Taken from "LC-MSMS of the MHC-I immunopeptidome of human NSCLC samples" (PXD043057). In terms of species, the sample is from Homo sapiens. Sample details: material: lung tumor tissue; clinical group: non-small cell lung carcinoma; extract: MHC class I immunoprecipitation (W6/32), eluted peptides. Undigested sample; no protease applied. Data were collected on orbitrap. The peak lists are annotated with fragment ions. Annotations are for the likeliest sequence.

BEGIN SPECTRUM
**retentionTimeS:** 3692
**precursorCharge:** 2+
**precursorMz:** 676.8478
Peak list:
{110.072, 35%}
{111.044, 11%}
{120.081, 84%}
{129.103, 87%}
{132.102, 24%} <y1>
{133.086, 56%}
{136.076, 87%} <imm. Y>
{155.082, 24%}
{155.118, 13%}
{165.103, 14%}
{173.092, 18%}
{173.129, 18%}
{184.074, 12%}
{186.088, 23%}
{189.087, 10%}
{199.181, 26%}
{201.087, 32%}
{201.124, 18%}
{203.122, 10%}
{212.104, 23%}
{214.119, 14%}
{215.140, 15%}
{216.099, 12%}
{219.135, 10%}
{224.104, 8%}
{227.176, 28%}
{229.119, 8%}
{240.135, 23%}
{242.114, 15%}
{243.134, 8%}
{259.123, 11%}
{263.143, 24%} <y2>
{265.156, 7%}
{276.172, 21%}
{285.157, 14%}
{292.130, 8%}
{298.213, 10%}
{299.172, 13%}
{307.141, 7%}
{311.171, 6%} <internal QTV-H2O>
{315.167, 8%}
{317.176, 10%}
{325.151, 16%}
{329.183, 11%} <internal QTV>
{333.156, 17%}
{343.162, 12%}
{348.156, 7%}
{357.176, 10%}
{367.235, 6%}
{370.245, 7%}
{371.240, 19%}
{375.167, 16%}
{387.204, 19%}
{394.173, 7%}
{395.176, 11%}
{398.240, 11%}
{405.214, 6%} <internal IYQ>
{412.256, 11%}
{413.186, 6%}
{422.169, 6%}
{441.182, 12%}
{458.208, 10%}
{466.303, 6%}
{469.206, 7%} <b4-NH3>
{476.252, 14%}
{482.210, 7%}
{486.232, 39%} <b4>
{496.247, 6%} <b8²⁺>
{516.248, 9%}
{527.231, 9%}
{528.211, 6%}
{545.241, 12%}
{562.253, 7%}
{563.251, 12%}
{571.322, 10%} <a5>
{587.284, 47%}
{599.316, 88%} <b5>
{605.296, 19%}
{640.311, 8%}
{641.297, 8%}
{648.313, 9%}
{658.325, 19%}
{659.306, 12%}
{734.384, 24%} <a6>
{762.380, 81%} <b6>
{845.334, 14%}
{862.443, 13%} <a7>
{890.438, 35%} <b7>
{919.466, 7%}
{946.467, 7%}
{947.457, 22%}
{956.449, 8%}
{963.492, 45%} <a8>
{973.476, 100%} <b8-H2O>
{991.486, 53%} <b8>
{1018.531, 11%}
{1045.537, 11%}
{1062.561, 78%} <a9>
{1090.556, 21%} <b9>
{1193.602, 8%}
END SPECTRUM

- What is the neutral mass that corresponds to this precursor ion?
  Evaluating 2 × (m/z − 1.00728) gives 1351.681 Da.

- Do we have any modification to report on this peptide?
  Modifications to report: none.

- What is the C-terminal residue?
  Leucine or isoleucine, written L/I.

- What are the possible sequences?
  1) REAEIYQTVML (prob. 99%)

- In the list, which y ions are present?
  y1 and y2.

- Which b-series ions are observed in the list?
  b4, b5, b6, b7, b8 and b9.